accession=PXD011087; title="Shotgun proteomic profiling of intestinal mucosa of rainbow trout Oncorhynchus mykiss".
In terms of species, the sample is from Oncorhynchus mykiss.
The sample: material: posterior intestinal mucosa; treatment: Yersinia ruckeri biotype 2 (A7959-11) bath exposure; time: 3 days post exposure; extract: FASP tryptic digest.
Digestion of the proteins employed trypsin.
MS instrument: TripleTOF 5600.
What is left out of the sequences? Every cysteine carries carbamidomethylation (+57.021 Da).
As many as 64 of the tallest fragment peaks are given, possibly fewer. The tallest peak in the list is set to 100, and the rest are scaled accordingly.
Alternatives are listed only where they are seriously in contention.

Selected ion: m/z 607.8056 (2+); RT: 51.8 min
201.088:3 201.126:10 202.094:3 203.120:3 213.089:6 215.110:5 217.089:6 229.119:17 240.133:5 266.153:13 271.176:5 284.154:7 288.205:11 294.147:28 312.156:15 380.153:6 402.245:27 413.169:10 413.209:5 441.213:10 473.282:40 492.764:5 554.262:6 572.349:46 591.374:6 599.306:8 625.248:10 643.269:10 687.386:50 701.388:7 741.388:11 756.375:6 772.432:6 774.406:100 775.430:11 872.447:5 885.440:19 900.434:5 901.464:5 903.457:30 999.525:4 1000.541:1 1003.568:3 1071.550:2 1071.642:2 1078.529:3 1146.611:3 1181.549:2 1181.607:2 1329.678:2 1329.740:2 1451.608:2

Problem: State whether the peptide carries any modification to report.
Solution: Yes, the peptide bears cyclisation to pyroglutamate on the N-terminus.

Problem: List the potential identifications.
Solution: [-17.0265]-QTVESDVANLR
Posterior probability: 0.99

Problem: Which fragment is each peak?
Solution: {"288.205": "y_2", "402.245": "y_3", "473.282": "y_4", "572.349": "y_5", "687.386": "y_6", "774.406": "y_7", "903.457": "y_8", "213.089": "b_2", "312.156": "b_3", "643.269": "b_6", "271.176": "y_2-NH3", "885.440": "y_8-H2O", "492.764": "y_9-H2O^2+", "294.147": "b_3-H2O", "625.248": "b_6-H2O", "201.126": "internal-TV", "229.119": "internal-VE"}

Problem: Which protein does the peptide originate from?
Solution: Keratin 18a, tandem duplicate 2 (LOC110532754, A0A8C7M141), residues 175 to 185; the same sequence is also encoded elsewhere (other genes: 1).

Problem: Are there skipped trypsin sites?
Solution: None present.

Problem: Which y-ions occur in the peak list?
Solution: y2, y3, y4, y5, y6, y7 and y8.

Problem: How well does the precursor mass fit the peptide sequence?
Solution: Error +2.3 ppm vs. calculated m/z 607.8042.